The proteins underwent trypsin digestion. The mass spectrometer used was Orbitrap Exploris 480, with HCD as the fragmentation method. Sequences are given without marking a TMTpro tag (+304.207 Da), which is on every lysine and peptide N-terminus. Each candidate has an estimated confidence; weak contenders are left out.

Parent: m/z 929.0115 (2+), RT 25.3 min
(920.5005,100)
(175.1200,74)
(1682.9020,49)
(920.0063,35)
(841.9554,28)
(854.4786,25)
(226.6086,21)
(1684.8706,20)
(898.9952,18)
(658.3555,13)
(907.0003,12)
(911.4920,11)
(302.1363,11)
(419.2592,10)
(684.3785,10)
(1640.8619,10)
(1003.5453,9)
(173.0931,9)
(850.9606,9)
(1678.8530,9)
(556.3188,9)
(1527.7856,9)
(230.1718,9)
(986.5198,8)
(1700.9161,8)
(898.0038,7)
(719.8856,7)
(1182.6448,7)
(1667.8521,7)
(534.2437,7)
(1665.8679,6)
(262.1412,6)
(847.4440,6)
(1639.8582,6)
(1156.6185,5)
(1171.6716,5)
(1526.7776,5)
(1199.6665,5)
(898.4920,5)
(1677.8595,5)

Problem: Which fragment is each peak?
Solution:
mz,ion
175.1200,y1 +R
658.3555,y6
854.4786,y8 +PV
719.8856,y12²⁺
419.2592,b1 +N
556.3188,b2 +H
684.3785,b3 +Q
847.4440,b4 +Y
1003.5453,b5 +R
1199.6665,b7 +PV
1682.9020,b12
841.9554,b12²⁺
1156.6185,y10-NH3
986.5198,b5-NH3
1182.6448,b7-NH3
1665.8679,b12-NH3
1171.6716,a7
920.0063,parent-H2O²⁺
920.5005,parent-NH3²⁺

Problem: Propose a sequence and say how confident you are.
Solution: NHQYRPVPTLGDR (0.99)

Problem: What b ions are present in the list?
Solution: b1, b2, b3, b4, b5, b7 and b12.

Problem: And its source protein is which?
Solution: Glycoprotein m6b (Gpm6b, A2AEG6), residues 41 to 53.

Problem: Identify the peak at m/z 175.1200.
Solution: Peak at m/z 175.1200, assigned y1: the last residue (R), charge 1+.